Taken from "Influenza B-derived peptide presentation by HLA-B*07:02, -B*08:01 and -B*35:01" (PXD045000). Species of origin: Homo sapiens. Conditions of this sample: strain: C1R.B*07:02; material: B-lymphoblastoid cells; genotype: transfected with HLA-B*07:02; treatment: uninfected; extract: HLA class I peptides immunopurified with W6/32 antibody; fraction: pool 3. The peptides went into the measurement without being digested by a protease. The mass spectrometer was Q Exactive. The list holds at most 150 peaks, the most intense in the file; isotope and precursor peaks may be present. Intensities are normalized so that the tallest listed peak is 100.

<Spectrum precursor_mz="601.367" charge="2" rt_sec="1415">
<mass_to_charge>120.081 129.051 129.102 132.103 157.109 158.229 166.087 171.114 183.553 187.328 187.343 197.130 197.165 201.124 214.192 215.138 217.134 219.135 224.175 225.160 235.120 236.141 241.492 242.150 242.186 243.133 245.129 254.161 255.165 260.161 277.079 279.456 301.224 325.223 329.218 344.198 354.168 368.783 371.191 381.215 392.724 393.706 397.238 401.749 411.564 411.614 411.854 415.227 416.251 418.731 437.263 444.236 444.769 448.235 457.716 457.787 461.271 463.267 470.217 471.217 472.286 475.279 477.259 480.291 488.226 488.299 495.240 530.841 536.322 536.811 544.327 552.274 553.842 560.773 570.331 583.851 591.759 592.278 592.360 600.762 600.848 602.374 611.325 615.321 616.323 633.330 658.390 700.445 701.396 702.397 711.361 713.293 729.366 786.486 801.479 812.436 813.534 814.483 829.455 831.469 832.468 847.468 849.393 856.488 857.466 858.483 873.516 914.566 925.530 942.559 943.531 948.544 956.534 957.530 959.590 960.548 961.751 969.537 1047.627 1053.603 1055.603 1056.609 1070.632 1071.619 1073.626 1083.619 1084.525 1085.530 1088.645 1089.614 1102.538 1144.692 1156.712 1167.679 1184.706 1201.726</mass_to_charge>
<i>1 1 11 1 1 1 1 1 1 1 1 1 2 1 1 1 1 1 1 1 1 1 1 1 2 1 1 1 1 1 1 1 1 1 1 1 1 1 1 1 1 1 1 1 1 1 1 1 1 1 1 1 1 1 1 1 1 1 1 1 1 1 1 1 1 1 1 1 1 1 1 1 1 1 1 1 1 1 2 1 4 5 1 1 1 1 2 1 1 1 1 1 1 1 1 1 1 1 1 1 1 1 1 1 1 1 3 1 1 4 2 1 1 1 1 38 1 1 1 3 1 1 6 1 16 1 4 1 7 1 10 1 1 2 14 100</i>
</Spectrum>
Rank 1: KISSKRLEQL
Conf.: 99%
Theoretical neutral mass: 1200.7190 Da; Matched intensity: 64%; Bonds covered: 9 of 9; From protein: Girdin (CCDC88A, Q3V6T2); Position in protein: 804-813; Organism: Homo sapiens; Order not fixed by the main ion series: none
Fragment ions: 1201.726 [p] | 960.548 [y8] | 1073.626 [y9] | 1070.632 [b9] | 873.516 [y7] | 1053.603 [b9-NH3] | 592.360 [p-H2O^2+] | 242.186 [b2] | 658.390 [y5] | 786.486 [y6] | 1056.609 [y9-NH3] | 242.150 [y2-H2O] | 225.160 [b2-NH3] | 243.133 [y2-NH3] | 260.161 [y2] | 224.175 [b2-H2O] | 329.218 [b3] | 700.445 [b6] | 214.192 [a2] | 813.534 [b7] | 132.103 [y1] | 856.488 [y7-NH3] | 416.251 [b4] | 371.191 [y3-H2O] | 437.263 [y7^2+] | 301.224 [a3]
Probable second peptide in the scan: FPVKPHNKSF [z=2] - 166.087 [y1] | 245.129 [b2] | 344.198 [b3] | 381.215 [y3] | 729.366 [y6] | 857.466 [y7] | 948.544 [b8] | 956.534 [y8]